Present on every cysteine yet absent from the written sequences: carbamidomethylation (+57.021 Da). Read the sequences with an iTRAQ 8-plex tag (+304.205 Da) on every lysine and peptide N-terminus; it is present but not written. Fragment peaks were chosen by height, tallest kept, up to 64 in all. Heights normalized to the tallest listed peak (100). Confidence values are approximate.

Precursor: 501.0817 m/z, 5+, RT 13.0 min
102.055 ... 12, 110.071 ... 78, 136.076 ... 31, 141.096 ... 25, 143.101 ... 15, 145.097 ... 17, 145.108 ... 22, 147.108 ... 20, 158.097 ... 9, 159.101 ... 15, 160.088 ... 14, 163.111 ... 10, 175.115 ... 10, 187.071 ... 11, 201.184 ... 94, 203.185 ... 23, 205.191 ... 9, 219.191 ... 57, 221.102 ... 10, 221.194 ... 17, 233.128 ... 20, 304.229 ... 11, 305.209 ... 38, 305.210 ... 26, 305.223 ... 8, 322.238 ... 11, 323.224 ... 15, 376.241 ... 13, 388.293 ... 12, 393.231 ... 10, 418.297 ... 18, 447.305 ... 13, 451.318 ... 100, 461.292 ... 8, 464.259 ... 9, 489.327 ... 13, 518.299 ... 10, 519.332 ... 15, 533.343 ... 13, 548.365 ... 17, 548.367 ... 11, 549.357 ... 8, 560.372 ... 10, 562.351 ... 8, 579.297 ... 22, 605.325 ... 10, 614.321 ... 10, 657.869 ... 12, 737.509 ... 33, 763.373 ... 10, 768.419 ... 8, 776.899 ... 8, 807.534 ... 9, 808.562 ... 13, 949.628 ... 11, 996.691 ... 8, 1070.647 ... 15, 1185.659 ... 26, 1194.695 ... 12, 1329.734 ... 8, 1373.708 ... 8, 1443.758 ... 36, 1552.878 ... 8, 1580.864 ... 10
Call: KAFDDEEHPYLPK (near certain)
Intensity explained: 32%
Backbone bonds with an ion: 10 of 12
Precursor neutral mass: 2500.372 Da
Stretches of unproven order: F3-D4, P9-Y10
Peaks accounted for:
102.055 ... 12 <imm. E>, 110.071 ... 78 <imm. H>, 136.076 ... 31 <imm. Y>, 141.096 ... 25 <none>, 143.101 ... 15 <none>, 145.097 ... 17 <none>, 145.108 ... 22 <none>, 147.108 ... 20 <none>, 158.097 ... 9 <none>, 159.101 ... 15 <none>, 160.088 ... 14 <none>, 163.111 ... 10 <none>, 175.115 ... 10 <none>, 187.071 ... 11 <none>, 201.184 ... 94 <none>, 203.185 ... 23 <none>, 205.191 ... 9 <none>, 219.191 ... 57 <none>, 221.102 ... 10 <none>, 221.194 ... 17 <none>, 233.128 ... 20 <none>, 304.229 ... 11 <none>, 305.209 ... 38 <none>, 305.210 ... 26 <none>, 305.223 ... 8 <none>, 322.238 ... 11 <none>, 323.224 ... 15 <none>, 376.241 ... 13 <none>, 388.293 ... 12 <none>, 393.231 ... 10 <none>, 418.297 ... 18 <none>, 447.305 ... 13 <none>, 451.318 ... 100 <y1>, 461.292 ... 8 <y5^2+>, 464.259 ... 9 <none>, 489.327 ... 13 <none>, 518.299 ... 10 <none>, 519.332 ... 15 <none>, 533.343 ... 13 <none>, 548.365 ... 17 <none>, 548.367 ... 11 <y2>, 549.357 ... 8 <none>, 560.372 ... 10 <none>, 562.351 ... 8 <none>, 579.297 ... 22 <none>, 605.325 ... 10 <none>, 614.321 ... 10 <b10^3+>, 657.869 ... 12 <b6^2+>, 737.509 ... 33 <b1>, 763.373 ... 10 <none>, 768.419 ... 8 <none>, 776.899 ... 8 <none>, 807.534 ... 9 <none>, 808.562 ... 13 <b2>, 949.628 ... 11 <none>, 996.691 ... 8 <none>, 1070.647 ... 15 <b4>, 1185.659 ... 26 <b5>, 1194.695 ... 12 <none>, 1329.734 ... 8 <none>, 1373.708 ... 8 <none>, 1443.758 ... 36 <b7>, 1552.878 ... 8 <none>, 1580.864 ... 10 <none>

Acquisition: Source organism: Arachis hypogaea. The sample: run type: fraction series; material: shell; extract: high-pH reversed-phase peptide fraction; itraq channels: mixed treatment conditions. The protease used was trypsin. Instrument: TripleTOF 5600.